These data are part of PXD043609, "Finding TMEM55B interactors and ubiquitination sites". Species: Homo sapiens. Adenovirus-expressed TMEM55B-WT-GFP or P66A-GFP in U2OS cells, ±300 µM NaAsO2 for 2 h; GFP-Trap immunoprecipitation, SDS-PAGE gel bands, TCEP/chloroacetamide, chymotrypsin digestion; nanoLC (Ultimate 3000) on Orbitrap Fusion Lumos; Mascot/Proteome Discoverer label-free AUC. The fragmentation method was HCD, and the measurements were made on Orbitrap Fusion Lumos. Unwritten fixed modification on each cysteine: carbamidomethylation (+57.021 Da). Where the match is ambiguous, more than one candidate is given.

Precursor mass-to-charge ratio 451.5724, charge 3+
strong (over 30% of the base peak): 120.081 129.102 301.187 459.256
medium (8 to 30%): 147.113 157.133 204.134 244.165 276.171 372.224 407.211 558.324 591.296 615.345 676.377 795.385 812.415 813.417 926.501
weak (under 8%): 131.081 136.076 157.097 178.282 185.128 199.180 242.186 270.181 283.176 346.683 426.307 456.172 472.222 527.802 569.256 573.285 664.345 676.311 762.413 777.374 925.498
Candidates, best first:
1. FKMPSFGVSAPGK (confidence 99%)
PTMs: none
Share of listed intensity explained: 70%
Bond coverage: 10 of 12
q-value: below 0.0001
Protein match: Protein AHNAK2 (AHNAK2, Q8IVF2)
Observed mass: 1351.695 Da
Order not shown by the fragments: F1-K2, P4-S5
Peak assignments: 120.081 -> Imm-F, 129.102 -> y(1)-H2O, 147.113 -> y(1), 157.097 -> internal GV, 204.134 -> y(2), 276.171 -> b(2), 283.176 -> y(3)-H2O, 301.187 -> y(3), 372.224 -> y(4), 407.211 -> b(3), 459.256 -> y(5), 558.324 -> y(6), 573.285 -> b(5)-H2O, 591.296 -> b(5), 615.345 -> y(7), 762.413 -> y(8), 777.374 -> b(7)-H2O, 795.385 -> b(7)